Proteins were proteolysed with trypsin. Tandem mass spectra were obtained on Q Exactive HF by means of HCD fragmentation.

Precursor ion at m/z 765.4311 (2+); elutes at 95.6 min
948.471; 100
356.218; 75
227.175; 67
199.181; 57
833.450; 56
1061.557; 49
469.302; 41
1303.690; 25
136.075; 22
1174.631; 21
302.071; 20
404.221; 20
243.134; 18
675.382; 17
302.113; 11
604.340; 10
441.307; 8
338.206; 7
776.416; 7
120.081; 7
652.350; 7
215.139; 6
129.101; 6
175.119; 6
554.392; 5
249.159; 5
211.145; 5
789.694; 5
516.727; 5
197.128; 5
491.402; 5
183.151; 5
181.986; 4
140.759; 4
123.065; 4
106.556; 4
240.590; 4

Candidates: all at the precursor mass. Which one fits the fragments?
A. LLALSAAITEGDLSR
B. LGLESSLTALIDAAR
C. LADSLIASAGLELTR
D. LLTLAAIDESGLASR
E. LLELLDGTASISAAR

Answer E: LLELLDGTASISAAR. b and y ions with a match: 4 for A, 1 for B, 1 for C, 5 for D and 14 for E.

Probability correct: 0.99
Interpreted peaks: y1 at 175.119; a2 at 199.181; int. LE-CO at 215.139; b2 at 227.175; int. LE at 243.134; b3-H2O at 338.206; b3 at 356.218; y4 at 404.221; a4 at 441.307; b4 at 469.302; y6 at 604.340; y13²⁺ at 652.350; y7 at 675.382; y8 at 776.416; y9 at 833.450; y10 at 948.471; y11 at 1061.557; y12 at 1174.631; y13 at 1303.690